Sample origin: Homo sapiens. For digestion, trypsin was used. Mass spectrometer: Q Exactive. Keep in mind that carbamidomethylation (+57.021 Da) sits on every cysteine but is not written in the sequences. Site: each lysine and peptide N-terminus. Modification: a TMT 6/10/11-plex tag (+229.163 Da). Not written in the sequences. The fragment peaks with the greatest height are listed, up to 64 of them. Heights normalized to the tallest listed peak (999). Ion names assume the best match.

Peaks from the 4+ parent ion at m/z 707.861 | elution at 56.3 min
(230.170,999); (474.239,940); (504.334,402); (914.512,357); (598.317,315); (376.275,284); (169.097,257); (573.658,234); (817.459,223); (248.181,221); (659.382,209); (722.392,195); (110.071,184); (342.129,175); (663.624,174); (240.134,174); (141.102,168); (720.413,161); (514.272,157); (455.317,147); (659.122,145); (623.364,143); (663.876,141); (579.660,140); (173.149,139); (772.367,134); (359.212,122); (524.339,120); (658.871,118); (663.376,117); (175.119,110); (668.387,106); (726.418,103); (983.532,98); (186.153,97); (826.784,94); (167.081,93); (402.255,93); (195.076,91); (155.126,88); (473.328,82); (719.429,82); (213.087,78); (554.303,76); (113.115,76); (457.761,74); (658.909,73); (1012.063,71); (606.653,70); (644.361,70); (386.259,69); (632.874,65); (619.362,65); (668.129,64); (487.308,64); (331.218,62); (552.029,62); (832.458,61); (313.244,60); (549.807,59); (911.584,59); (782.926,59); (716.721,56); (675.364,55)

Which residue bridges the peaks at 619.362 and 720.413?
Gap: 101.051 | Match: threonine (T) | Residue mass: 101.048

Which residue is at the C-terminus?
Lysine, i.e. K.

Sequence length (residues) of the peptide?
It contains 19 residues.

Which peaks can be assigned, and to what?
376.275: y1; 504.334: y2; 619.362: y3; 720.413: y4; 817.459: y5; 914.512: y6; 457.761: y6++; 359.212: b1; 474.239: b2; 772.367: b6; 514.272: b8++; 487.308: y2-NH3; 983.532: y7-H3PO4; 719.429: y9-H3PO4++; 598.317: b10-H3PO4++; 331.218: a1; 554.303: int. PGSGVR; 230.170: whole tag

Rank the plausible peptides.
EDPGSGVRVS[Phospho]PKS[Phospho]PPTDQK
Probability correct: 0.99

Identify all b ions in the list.
b1, b2, b6 and b8.

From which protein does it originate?
Uncharacterized protein KIAA1671 (KIAA1671, Q9BY89), residues 1354 to 1372.

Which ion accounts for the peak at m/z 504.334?
The signal at m/z 504.334 is annotated y2: the last 2 residues (QK), charge 1+.

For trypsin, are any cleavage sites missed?
2, after R8 and K12.